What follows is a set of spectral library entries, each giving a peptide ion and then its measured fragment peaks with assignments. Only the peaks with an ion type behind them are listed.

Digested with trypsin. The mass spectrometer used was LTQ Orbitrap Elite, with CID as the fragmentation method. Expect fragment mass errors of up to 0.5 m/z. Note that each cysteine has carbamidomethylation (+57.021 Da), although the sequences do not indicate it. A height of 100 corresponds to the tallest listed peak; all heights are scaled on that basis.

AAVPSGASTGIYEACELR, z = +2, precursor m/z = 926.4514
[554.33,1.3] [b7] [577.27,2.2] [y4] [648.28,3.3] [y5]
[742.38,1.4] [b9] [777.38,4.1] [y6] [778.39,2.3] [y6 13C]
[797.14,8.8] [y15-H2O²⁺] [806.13,100.0] [y15²⁺] [855.65,10.4] [y16²⁺]
[940.40,9.0] [y7] [941.47,4.8] [y7 13C] [1053.54,1.6] [y8]
[1110.56,6.1] [y9] [1111.61,4.0] [y9 13C] [1211.61,3.0] [y10]
[1212.51,2.0] [y10 13C] [1298.67,4.0] [y11] [1299.69,3.6] [y11 13C]
[1610.82,3.4] [y15] [1611.86,3.1] [y15 13C]
Reliability: secure